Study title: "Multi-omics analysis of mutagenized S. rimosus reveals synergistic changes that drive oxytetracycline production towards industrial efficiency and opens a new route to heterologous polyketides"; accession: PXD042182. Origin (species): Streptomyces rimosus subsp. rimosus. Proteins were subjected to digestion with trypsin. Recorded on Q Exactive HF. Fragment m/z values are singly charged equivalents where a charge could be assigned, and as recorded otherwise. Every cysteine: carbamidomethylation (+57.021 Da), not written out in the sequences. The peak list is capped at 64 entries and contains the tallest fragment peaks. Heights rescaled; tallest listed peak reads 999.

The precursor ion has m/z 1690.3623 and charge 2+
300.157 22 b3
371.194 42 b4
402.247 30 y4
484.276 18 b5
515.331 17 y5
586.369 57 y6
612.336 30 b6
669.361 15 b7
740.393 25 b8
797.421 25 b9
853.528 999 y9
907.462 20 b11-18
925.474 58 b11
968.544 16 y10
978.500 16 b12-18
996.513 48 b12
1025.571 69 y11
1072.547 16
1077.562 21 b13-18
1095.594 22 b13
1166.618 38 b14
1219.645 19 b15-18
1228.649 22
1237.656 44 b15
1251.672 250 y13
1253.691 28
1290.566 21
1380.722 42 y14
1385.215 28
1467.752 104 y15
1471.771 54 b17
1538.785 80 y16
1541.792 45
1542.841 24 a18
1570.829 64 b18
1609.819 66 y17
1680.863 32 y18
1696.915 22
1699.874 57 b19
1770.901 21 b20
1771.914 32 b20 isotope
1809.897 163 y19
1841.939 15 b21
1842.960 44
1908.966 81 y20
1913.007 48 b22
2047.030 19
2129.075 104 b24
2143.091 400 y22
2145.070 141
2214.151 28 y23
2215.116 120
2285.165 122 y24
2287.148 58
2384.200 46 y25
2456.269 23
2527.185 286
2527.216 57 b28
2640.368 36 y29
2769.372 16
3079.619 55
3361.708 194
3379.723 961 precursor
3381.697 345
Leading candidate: ALDALQGAGGAAVAAPHVEAAASEPEGDPAVALGAVR, 0.99
PTMs: none
Chemical formula: C145H235N43O50
Calculated monoisotopic mass: 3378.7168 Da
Precursor mass error: -2.0 ppm
Bond coverage: 26 of 36
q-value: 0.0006
Protein's organism: Streptomyces rimosus
Observed mass: 3378.710 Da